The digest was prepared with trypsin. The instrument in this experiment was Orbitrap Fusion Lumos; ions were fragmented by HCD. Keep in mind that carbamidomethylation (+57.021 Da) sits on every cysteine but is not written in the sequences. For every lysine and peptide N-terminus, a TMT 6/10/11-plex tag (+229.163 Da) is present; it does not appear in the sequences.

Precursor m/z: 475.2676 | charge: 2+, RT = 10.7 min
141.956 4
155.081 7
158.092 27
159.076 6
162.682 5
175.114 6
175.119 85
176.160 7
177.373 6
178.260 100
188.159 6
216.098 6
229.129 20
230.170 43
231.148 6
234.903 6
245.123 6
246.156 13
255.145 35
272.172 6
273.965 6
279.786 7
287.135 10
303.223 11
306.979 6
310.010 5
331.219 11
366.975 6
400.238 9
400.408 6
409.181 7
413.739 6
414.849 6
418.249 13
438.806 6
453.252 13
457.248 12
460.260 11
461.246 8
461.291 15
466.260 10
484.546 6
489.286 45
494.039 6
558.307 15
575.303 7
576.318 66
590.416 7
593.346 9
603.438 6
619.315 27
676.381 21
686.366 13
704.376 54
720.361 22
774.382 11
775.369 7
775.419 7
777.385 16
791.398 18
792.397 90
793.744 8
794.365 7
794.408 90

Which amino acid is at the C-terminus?
Residue: arginine (R).

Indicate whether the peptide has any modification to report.
No, nothing to report.

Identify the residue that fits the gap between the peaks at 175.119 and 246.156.
Spacing 71.037 -> alanine (A), residue mass 71.037.

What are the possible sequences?
TSASQAR
P(correct): 0.98

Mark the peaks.
158.09 -> y1-NH3+ | 175.12 -> y1+ | 229.13 -> y2-NH3+ | 230.17 -> cleaved tag | 246.16 -> y2+ | 287.14 -> internal-ASQ | 303.22 -> a1+ | 331.22 -> b1+ | 400.24 -> b2-H2O+ | 418.25 -> b2+ | 461.25 -> y4+ | 461.29 -> a3+ | 466.26 -> p-H2O++ | 489.29 -> b3+ | 558.31 -> b4-H2O+ | 576.32 -> b4+ | 619.32 -> y6+ | 676.38 -> a5+ | 686.37 -> b5-H2O+ | 704.38 -> b5+ | 775.42 -> b6+

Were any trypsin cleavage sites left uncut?
Zero missed sites.

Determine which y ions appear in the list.
y1, y2, y4 and y6.

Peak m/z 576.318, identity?
The peak at m/z 576.318 is the ion b4+, which here means the first 4 residues (TSAS), charge 1+.